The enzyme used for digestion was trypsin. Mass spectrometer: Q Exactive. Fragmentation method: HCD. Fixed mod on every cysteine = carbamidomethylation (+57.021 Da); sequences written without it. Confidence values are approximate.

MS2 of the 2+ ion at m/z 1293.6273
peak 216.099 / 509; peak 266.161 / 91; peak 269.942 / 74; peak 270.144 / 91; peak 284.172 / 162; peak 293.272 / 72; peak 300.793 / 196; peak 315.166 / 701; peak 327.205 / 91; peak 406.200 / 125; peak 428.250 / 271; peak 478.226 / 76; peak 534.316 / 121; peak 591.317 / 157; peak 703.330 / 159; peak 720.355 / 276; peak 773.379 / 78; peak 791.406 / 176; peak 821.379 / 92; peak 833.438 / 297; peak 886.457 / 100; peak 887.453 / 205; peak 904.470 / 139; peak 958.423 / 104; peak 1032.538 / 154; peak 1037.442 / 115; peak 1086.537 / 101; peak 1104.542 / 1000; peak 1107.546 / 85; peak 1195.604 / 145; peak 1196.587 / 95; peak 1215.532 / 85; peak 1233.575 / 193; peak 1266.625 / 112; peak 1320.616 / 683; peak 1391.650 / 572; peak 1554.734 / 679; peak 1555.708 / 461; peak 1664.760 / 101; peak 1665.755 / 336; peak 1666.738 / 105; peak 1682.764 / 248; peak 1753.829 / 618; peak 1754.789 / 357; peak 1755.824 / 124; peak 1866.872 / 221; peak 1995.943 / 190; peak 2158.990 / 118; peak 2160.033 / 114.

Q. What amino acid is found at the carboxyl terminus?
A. K (lysine).

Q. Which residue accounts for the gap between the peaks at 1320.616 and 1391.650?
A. Subtraction gives 71.034, which matches the residue mass of alanine (A) (71.037).

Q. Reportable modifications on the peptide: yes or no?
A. Negative.

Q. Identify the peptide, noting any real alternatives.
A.
  TNVLYELAQYASEPSEQEHLHK 0.99

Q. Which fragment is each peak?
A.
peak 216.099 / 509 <b2>; peak 266.161 / 91 <y2-H2O>; peak 269.942 / 74 <n/a>; peak 270.144 / 91 <n/a>; peak 284.172 / 162 <y2>; peak 293.272 / 72 <n/a>; peak 300.793 / 196 <n/a>; peak 315.166 / 701 <b3>; peak 327.205 / 91 <n/a>; peak 406.200 / 125 <int. LYE>; peak 428.250 / 271 <b4>; peak 478.226 / 76 <n/a>; peak 534.316 / 121 <y4>; peak 591.317 / 157 <b5>; peak 703.330 / 159 <b6-NH3>; peak 720.355 / 276 <b6>; peak 773.379 / 78 <n/a>; peak 791.406 / 176 <y6>; peak 821.379 / 92 <n/a>; peak 833.438 / 297 <b7>; peak 886.457 / 100 <b8-H2O>; peak 887.453 / 205 <b8-NH3>; peak 904.470 / 139 <b8>; peak 958.423 / 104 <n/a>; peak 1032.538 / 154 <b9>; peak 1037.442 / 115 <n/a>; peak 1086.537 / 101 <y9-H2O>; peak 1104.542 / 1000 <y9>; peak 1107.546 / 85 <n/a>; peak 1195.604 / 145 <b10>; peak 1196.587 / 95 <n/a>; peak 1215.532 / 85 <n/a>; peak 1233.575 / 193 <y10>; peak 1266.625 / 112 <b11>; peak 1320.616 / 683 <y11>; peak 1391.650 / 572 <y12>; peak 1554.734 / 679 <y13>; peak 1555.708 / 461 <n/a>; peak 1664.760 / 101 <y14-H2O>; peak 1665.755 / 336 <y14-NH3>; peak 1666.738 / 105 <n/a>; peak 1682.764 / 248 <y14>; peak 1753.829 / 618 <y15>; peak 1754.789 / 357 <n/a>; peak 1755.824 / 124 <n/a>; peak 1866.872 / 221 <y16>; peak 1995.943 / 190 <y17>; peak 2158.990 / 118 <y18>; peak 2160.033 / 114 <n/a>.